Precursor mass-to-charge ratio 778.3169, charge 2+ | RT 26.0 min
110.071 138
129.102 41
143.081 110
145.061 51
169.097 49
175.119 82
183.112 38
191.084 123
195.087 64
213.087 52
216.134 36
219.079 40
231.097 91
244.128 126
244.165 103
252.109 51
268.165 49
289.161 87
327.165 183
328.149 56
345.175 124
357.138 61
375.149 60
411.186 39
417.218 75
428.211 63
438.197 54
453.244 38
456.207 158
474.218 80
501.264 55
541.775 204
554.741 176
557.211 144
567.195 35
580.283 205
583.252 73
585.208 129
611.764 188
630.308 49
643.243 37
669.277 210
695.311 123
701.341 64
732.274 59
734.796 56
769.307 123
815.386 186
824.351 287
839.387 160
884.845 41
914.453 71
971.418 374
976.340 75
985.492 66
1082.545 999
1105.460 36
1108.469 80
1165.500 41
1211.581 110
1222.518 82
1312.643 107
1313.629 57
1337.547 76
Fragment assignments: 175.119 (y1 +R), 289.161 (y3 +GG), 417.218 (y4 +Q), 580.283 (y5 +Y), 695.311 (y6 +D), 824.351 (y7 +E), 971.418 (y8 +F), 1108.469 (y9 +H), 554.741 (y9^2), 1165.500 (y10 +G), 583.252 (y10^2), 1222.518 (y11 +G), 611.764 (y11^2), 1337.547 (y12 +D), 669.277 (y12^2), 734.796 (y13^2 +M), 219.079 (b2 +SM), 585.208 (b6), 732.274 (b7 +F), 976.340 (b9 +ED), 567.195 (b6-H2O), 191.084 (a2), 557.211 (a6), 769.307 (p-H2O^2), 195.087 (GH internal), 252.109 (GGH internal), 110.071 (immonium H)
Likeliest peptide: SMDGGHFEDYQGGR (confidence 0.99)
PTMs: none
Elemental formula: C64H90N20O24S
Calculated mass: 1554.6158 Da
Share of listed intensity explained: 45%
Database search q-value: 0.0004
Source protein: Uncharacterized protein LOC116298543 (LOC116298543, A0A6P8ICS9)
Peptide ends: one end was not made by the enzyme

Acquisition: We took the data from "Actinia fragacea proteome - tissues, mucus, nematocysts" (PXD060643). Organism(s): Actinia fragacea. Sample conditions: material: nematocysts; extract: SDT buffer protein extract, trypsin digest. Proteolytic enzyme: trypsin. What were the spectra measured on? Q Exactive HF.